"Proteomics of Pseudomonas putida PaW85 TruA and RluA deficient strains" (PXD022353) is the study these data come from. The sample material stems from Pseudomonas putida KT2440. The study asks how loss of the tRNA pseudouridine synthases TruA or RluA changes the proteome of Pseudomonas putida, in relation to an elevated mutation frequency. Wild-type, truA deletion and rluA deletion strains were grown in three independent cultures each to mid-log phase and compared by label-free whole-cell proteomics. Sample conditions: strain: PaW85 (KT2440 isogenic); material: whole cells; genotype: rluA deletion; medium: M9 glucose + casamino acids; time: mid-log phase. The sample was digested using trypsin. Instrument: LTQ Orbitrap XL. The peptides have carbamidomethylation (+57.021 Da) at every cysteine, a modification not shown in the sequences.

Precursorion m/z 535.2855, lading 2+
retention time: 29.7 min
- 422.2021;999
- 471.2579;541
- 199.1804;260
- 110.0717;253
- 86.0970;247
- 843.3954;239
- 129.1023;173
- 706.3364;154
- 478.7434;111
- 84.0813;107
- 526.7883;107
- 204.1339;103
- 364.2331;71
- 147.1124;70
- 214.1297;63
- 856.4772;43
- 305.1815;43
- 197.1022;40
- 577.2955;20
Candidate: LIHENSATGK (prob. 0.99)
Theoretical neutral mass: 1068.5564 Da | Cleavages seen: 7 of 9 | Order not fixed by the main ion series: N5-A7
Fragment matches: K-NH3 immonium (84.0813); L/I immonium (86.0970); H immonium (110.0717); y1-H2O+ (129.1023); y1+ (147.1124); a2+ (199.1804); y2+ (204.1339); y3+ (305.1815); b3+ (364.2331); y8++ (422.2021); y9++ (478.7434); y6+ (577.2955); y7+ (706.3364); y8+ (843.3954)